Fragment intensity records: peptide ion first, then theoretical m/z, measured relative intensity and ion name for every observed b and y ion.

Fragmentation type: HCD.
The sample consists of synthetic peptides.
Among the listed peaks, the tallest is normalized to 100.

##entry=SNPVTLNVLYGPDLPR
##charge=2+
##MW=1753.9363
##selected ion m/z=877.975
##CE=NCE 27
m/z	rel. int.	assignment
175.119	10	y1
202.082	20	b2
272.172	24	y2
299.135	18	b3
385.256	22	y3
398.203	18	b4
499.251	8	b5
597.336	30	y5
654.357	100	y6
777.438	66	y14++
817.420	80	y7
825.446	20	b8
930.504	86	y8
1029.573	28	y9
1143.616	76	y10
1256.700	42	y11
1357.747	76	y12
1553.869	10	y14
END

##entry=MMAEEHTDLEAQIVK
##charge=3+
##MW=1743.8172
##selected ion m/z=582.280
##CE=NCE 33
m/z	rel. int.	assignment
147.113	36	y1
246.181	39	y2
263.088	26	b2
334.125	5	b3
359.265	14	y3
487.324	7	y4
558.361	18	y5
577.314	35	y10++
629.758	1	b11++
641.836	14	y11++
687.404	13	y6
706.357	12	y12++
741.875	100	y13++
800.488	14	y7
807.396	64	y14++
915.515	20	y8
945.344	1	b8
1016.562	32	y9
1058.428	1	b9
1153.621	9	y10
1187.471	2	b10
1282.664	3	y11
1411.706	1	y12
END

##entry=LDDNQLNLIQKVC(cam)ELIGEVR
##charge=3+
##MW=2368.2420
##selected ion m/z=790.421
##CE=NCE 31
m/z	rel. int.	assignment
175.119	33	y1
229.118	39	b2
274.187	27	y2
344.145	21	b3
460.251	67	y4
488.250	9	y8++
573.336	45	y5
586.247	27	b5
601.832	55	y10++
665.861	42	y11++
686.420	27	y6
722.403	42	y12++
778.945	42	y13++
815.462	42	y7
835.967	97	y14++
892.509	97	y15++
926.458	12	b8
956.538	9	y16++
975.493	100	y8
1013.559	21	y17++
1071.073	48	y18++
1074.561	42	y9
1128.586	27	y19++
1202.656	12	y10
1330.715	9	y11
END